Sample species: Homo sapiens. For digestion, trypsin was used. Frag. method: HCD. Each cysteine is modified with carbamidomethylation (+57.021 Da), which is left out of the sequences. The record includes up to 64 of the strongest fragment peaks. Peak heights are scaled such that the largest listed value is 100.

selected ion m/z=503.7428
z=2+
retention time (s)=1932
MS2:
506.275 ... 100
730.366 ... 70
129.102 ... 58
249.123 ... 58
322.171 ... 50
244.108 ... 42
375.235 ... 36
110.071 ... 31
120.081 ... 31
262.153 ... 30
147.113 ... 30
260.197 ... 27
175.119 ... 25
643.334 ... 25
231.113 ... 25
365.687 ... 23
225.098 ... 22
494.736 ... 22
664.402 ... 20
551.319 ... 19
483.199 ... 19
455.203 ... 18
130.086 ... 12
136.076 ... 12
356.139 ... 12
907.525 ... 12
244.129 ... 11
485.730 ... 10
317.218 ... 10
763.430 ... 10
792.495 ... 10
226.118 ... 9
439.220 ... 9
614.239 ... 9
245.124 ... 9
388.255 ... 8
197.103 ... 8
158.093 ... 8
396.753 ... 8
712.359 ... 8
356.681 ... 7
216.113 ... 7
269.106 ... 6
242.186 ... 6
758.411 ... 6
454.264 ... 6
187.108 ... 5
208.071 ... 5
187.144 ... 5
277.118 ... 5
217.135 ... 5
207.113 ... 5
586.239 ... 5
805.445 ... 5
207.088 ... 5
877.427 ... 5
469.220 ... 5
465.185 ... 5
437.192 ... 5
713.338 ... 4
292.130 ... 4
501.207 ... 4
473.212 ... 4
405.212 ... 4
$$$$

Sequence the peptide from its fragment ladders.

Precursor m/z 503.7428 at 2+ works out to 1005.471 Da neutral mass.

y ions read from the C-terminal end; the starting point is water plus a proton (19.018):
y1 175.119: +156.101 = R
y2 262.153: +87.034 = S
y3 375.235: +113.082 = L/I
y4 506.275: +131.040 = M
y5 643.334: +137.059 = H
y6 730.366: +87.032 = S
y7 877.427: +147.061 = F
Last y -> MH+ (whole peptide): 129.05 = E

b series (read from the N-terminus; start 1.007, a proton):
b2 277.118: +276.111 = tentatively E + F, order unknown
b4 501.207: +224.089 = tentatively H + S, order unknown

Assigned peptide EFSHMLSR, theoretical mass 1005.470 Da. The steps do not tell L from I, so the letters chosen there are not shown by the ladders.

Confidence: confident, 99%
Matched peaks:
175.119	y1 +R
262.153	y2 +S
375.235	y3 +L
506.275	y4 +M
643.334	y5 +H
322.171	y5²⁺
730.366	y6 +S
365.687	y6²⁺
877.427	y7 +F
439.220	y7²⁺
277.118	b2 +EF
501.207	b4 +SH
158.093	y1-NH3
245.124	y2-NH3
712.359	y6-H2O
713.338	y6-NH3
356.681	y6-H2O²⁺
483.199	b4-H2O
614.239	b5-H2O
249.123	a2
473.212	a4
494.736	precursor-H2O²⁺
197.103	internal SH-CO
207.088	internal SH-H2O
225.098	internal SH
269.106	internal HM
356.139	internal SHM
469.220	internal SHML
110.071	immonium H
120.081	immonium F